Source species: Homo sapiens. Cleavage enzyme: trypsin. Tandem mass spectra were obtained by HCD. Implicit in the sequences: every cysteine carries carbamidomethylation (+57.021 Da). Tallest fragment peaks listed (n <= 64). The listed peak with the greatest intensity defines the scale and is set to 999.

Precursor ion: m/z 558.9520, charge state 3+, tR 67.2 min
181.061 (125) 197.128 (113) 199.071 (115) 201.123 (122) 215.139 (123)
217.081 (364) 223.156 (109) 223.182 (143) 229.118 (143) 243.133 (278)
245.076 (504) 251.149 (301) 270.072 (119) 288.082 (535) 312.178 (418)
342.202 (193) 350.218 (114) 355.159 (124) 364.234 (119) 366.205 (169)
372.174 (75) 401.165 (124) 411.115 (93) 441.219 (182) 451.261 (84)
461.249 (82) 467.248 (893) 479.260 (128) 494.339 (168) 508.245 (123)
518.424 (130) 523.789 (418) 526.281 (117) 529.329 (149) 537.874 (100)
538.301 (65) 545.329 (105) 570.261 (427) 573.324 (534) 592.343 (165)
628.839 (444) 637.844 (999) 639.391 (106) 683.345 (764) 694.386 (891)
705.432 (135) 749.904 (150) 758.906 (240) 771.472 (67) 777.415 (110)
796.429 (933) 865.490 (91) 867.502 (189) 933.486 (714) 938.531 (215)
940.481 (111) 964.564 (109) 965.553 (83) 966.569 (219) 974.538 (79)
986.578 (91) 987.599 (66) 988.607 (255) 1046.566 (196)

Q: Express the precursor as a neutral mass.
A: First m/z − 1.00728, then × 3: 1673.834 Da.

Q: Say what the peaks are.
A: 312.178 -> y2 +HR | 441.219 -> y3 +E | 570.261 -> y4 +E | 683.345 -> y5 +I | 796.429 -> y6 +L | 933.486 -> y7 +H | 467.248 -> y7++ | 1046.566 -> y8 +I | 523.789 -> y8++ | 573.324 -> y9++ +V | 637.844 -> y10++ +E | 694.386 -> y11++ +L | 758.906 -> y12++ +E | 288.082 -> b2 +[+43.0058]-DE | 401.165 -> b3 +L | 628.839 -> y10-H2O++ | 749.904 -> y12-H2O++ | 270.072 -> b2-H2O | 201.123 -> internal EV-CO | 215.139 -> internal EL-CO | 223.156 -> internal IH-CO | 229.118 -> internal EV | 243.133 -> internal EL | 251.149 -> internal IH | 342.202 -> internal LEV | 350.218 -> internal VIH | 364.234 -> internal IHL | 372.174 -> internal ELE | 479.260 -> internal EVIH

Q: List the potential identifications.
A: [+43.0058]-DELEVIHLIEEHR
Probability correct: 99%

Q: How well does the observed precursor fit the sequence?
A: Computed m/z 558.9530, giving -1.9 ppm error.